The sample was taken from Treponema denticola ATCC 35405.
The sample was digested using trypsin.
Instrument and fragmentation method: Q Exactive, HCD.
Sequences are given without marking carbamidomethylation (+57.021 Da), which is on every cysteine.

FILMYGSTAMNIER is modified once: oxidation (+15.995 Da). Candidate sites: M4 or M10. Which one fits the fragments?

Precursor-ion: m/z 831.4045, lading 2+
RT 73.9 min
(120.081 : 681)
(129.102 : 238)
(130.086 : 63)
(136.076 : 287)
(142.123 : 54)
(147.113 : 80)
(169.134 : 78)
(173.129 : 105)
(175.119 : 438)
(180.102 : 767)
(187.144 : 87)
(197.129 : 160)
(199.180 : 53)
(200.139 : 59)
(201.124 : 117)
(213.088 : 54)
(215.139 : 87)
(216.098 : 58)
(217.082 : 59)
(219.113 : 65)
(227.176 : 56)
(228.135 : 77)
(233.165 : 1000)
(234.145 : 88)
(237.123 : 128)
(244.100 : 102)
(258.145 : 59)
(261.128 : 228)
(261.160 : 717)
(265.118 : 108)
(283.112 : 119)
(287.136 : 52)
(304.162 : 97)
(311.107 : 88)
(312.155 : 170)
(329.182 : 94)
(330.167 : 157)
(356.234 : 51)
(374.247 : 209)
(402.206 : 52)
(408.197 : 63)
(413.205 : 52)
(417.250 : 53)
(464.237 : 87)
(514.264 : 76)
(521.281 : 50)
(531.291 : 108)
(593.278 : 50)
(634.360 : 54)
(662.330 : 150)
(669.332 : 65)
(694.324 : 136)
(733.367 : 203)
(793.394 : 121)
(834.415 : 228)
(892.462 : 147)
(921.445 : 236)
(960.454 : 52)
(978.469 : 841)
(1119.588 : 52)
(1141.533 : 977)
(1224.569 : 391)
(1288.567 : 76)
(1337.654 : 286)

y8 at 921.445, y9 at 978.469 and y10 at 1141.533: consistent with M4, not with M10. The modified residue is M4: FILM[+15.9949]YGSTAMNIER.

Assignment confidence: 99%
Explained peaks:
- F immonium, 120.081
- Y immonium, 136.076
- y1, 175.119
- int. IL-CO, 199.180
- int. NI-CO, 200.139
- int. IL, 227.176
- int. NI, 228.135
- a2, 233.165
- int. LM[+15.9949], 261.128
- b2, 261.160
- int. M[+15.9949]Y-CO, 283.112
- y2-NH3, 287.136
- y2, 304.162
- int. M[+15.9949]Y, 311.107
- b3-H2O, 356.234
- b3, 374.247
- y3, 417.250
- y4-NH3, 514.264
- b4, 521.281
- y4, 531.291
- y5, 662.330
- y6, 733.367
- y7, 834.415
- y8, 921.445
- y9-H2O, 960.454
- y9, 978.469
- y10, 1141.533
- y11-CH4SO, 1224.569
- y11, 1288.567
- y12-CH4SO, 1337.654